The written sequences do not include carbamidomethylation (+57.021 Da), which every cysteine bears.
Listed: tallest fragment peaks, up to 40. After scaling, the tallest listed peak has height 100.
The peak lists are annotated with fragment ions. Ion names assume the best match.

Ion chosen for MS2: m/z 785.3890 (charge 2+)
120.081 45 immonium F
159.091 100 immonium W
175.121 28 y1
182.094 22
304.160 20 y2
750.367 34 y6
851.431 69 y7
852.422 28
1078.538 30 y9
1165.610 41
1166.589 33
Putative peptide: FAWSNITGIFEER
How sure: fairly confident
Next best: none found
Modifications: none
Molecular formula: C73H104N18O21
Intensity explained: 72%
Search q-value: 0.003
Protein: ATP synthase subunit b (atpF, P0A2Z2)
Observed mass: 1568.763 Da
Stretches of unproven order: F1-S4, N5-I6, G8-E11

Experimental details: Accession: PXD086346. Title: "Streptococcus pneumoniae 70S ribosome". The origin of the sample is Streptococcus pneumoniae TIGR4. Conditions of this sample: strain: TIGR4; material: purified 70S ribosome; genotype: wild type; extract: in-gel trypsin digest, three gel slices. Enzyme: trypsin. Source instrument: Q Exactive HF.